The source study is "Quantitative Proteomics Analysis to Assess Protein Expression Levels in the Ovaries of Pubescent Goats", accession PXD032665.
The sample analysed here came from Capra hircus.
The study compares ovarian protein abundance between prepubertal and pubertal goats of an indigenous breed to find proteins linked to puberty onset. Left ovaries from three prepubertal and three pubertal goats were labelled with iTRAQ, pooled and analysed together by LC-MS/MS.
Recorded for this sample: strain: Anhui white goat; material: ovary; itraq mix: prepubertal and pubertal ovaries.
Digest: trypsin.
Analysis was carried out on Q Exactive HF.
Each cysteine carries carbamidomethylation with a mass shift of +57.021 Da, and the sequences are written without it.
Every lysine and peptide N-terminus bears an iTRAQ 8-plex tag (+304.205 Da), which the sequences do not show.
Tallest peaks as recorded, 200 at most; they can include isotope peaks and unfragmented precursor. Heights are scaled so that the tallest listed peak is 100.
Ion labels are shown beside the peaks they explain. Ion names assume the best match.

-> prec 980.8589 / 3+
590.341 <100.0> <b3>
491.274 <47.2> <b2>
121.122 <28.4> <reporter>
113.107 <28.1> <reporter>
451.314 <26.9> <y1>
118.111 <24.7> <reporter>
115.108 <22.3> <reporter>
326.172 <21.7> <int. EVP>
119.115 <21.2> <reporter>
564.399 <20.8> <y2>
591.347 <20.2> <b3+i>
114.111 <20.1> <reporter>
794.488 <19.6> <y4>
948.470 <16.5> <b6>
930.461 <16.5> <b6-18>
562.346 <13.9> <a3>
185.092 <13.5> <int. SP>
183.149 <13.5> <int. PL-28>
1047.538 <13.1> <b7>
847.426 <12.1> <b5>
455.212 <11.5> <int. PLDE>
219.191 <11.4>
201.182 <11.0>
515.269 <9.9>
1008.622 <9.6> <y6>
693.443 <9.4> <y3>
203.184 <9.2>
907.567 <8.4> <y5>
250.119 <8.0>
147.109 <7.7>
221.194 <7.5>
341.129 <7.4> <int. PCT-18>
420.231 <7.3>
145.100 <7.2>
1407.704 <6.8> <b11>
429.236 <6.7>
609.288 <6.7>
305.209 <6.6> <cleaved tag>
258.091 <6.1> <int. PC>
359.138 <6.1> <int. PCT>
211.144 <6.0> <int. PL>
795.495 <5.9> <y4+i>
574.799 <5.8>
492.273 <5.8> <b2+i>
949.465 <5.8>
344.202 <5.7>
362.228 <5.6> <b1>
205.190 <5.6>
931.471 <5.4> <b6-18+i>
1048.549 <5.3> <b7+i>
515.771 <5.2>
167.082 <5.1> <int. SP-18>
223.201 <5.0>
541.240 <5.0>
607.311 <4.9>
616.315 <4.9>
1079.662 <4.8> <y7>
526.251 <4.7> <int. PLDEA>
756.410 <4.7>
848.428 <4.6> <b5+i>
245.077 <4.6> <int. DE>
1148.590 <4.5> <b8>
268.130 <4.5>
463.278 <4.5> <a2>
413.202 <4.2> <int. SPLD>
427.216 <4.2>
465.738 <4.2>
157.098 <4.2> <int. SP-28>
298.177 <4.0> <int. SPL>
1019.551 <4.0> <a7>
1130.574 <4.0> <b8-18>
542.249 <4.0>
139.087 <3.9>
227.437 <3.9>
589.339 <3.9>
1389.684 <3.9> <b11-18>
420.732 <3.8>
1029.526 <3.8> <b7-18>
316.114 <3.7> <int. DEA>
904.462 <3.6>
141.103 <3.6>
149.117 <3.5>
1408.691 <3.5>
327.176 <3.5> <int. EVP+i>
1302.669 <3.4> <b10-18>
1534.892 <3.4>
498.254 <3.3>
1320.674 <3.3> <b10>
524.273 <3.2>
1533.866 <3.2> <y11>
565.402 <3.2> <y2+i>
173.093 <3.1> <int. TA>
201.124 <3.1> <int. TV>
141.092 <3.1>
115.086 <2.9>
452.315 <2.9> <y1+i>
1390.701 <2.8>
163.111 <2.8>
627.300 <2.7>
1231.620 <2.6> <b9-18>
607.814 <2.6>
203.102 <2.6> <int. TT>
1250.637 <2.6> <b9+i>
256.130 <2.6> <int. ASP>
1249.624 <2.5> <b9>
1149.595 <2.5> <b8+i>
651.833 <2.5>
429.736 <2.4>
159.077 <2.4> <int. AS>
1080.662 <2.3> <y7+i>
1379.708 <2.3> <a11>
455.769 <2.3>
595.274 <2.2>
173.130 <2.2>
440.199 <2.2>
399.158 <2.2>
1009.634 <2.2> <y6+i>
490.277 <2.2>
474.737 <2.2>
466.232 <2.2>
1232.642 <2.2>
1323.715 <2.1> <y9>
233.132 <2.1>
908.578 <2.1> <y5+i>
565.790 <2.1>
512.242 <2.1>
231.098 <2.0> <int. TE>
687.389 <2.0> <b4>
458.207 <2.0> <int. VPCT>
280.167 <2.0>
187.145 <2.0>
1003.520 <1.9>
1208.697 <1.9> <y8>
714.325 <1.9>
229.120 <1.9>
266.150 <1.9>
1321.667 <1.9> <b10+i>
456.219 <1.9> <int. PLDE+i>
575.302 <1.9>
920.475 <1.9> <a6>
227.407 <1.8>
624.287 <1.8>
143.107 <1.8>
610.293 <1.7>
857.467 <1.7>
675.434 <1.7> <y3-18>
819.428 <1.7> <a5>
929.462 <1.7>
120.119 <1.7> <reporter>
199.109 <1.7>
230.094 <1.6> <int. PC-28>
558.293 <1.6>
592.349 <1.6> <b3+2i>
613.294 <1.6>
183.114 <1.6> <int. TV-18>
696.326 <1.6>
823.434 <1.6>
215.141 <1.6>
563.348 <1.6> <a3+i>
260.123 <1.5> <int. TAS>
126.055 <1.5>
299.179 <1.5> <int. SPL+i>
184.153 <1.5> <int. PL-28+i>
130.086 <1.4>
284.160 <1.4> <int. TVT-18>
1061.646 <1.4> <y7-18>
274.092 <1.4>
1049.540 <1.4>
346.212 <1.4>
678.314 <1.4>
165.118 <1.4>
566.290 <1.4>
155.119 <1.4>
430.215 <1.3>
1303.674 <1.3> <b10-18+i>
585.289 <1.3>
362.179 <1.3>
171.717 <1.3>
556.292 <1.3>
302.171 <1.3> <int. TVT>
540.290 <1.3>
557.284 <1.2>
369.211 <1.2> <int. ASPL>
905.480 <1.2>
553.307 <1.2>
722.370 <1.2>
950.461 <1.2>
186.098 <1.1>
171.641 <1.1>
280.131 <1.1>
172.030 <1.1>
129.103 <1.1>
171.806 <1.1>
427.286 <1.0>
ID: GEVPCTVTTASPLDEATLTELK
Match confidence: firm
Monoisotopic mass: 2939.5623 Da
Precursor error: -2.5 ppm
Explained intensity: 71%
Protein: ATP synthase peripheral stalk subunit OSCP, mitochondrial (ATP5PO, A0A8C2NCS2)
Precursor neutral mass: 2939.555 Da